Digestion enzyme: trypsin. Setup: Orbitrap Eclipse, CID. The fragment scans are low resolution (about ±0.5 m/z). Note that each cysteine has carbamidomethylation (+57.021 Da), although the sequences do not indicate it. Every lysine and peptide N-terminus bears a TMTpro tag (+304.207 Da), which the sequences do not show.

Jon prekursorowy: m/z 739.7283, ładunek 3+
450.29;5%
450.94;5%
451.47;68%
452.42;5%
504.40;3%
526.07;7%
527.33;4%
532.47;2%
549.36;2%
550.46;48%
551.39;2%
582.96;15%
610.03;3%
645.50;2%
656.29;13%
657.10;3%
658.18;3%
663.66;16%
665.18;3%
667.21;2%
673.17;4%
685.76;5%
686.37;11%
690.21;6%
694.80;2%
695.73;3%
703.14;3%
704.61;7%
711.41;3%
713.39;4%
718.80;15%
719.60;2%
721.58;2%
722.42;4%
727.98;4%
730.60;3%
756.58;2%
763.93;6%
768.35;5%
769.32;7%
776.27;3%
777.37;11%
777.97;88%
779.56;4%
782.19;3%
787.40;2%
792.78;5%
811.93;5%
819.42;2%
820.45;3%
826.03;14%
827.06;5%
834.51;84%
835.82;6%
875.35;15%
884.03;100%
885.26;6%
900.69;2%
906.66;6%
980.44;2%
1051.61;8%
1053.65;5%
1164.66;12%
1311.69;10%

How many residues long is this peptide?
Peptide length = 14 residues.

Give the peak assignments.
451.47: y1 +K, 550.46: y2 +V, 663.66: y3 +L, 1053.65: y6 +FNE, 768.35: b4, 980.44: b6 +PD, 1051.61: b7 +A, 1164.66: b8 +L, 582.96: b8^2, 1311.69: b9 +F, 656.29: b9^2, 713.39: b10^2 +N, 777.97: b11^2 +E, 834.51: b12^2 +L, 884.03: b13^2 +V, 532.47: y2-H2O, 875.35: b13-H2O^2, 452.42: y1 M+1, 551.39: y2 M+1

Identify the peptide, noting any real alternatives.
TDSCPDALFNELVK - very high

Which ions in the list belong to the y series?
y1, y2, y3 and y6.

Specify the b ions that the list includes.
b4, b6, b7, b8, b9, b10, b11, b12 and b13.